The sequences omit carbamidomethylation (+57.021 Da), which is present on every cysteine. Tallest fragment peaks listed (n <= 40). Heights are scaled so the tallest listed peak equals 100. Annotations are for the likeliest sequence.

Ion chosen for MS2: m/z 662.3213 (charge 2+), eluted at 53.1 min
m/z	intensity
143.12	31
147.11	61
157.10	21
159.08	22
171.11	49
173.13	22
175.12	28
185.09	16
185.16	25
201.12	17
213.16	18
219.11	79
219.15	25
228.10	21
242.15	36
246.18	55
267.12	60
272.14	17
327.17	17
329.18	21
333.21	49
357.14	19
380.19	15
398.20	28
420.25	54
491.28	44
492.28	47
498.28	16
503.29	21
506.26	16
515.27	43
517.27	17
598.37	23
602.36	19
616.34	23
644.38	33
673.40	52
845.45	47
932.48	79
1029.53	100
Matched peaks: 175.12 y1, 503.29 y4, 602.36 y5, 673.40 y6, 845.45 y8, 932.48 y9, 1029.53 y10, 515.27 y10++, 506.26 y10-H2O++, 267.12 a2, 329.18 int. TNI, 357.14 int. PSGD
Interpretation: YMPSGDAVTNIR (confident)
Modifications: none | Precursor error: -0.6 ppm | Explained intensity: 37% | Backbone bonds with an ion: 7 of 11 | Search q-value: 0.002 | Taxon: Cupriavidus metallidurans | Neutral mass: 1322.628 Da | Residues the ladder does not order: Y1-M2, G5-D6, T9-I11

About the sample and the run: The sample is from Cupriavidus metallidurans CH34. Recorded for this sample: medium: Tris-buffered mineral salt medium with sodium gluconate. The digestion used trypsin. The spectra come from Orbitrap Exploris 480, and fragmentation was by HCD.